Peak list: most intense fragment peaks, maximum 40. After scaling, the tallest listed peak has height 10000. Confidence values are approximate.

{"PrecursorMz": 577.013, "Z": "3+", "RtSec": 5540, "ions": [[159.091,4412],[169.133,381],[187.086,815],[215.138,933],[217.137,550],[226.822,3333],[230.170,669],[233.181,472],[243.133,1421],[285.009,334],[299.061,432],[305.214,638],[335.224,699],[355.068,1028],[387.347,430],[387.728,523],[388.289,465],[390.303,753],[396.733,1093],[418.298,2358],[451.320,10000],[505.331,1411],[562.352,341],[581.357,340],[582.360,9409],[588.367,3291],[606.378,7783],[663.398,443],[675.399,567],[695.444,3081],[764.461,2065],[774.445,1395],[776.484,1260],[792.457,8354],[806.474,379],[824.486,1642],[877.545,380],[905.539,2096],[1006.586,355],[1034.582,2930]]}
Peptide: [TMTpro]-ISTWLELMK[TMTpro]
Confidence in the match: 99%
Lower-ranked matches: none
Mods: a TMTpro tag on the N-terminus and a TMTpro tag on K9
Chemical formula: C68[13C]14H135N13[15N]4O20S
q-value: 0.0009
Neutral mass: 1728.017 Da
Order not shown by the fragments: none
Matched peaks: 451.320 = y1 | 582.360 = y2 | 792.457 = b4 | 606.378 = b3 | 159.091 = W immonium | 588.367 = b3-H2O | 695.444 = y3 | 1034.582 = b6 | 418.298 = b1 | 905.539 = b5 | 764.461 = a4 | 824.486 = y4 | 243.133 = internal LE | 505.331 = b2 | 774.445 = b4-H2O | 215.138 = internal LE-CO | 390.303 = a1 | 305.214 = cleaved tag | 877.545 = a5 | 806.474 = y4-H2O | 1006.586 = a6

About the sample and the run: The enzyme used for digestion was trypsin. Acquired on Orbitrap Fusion Lumos.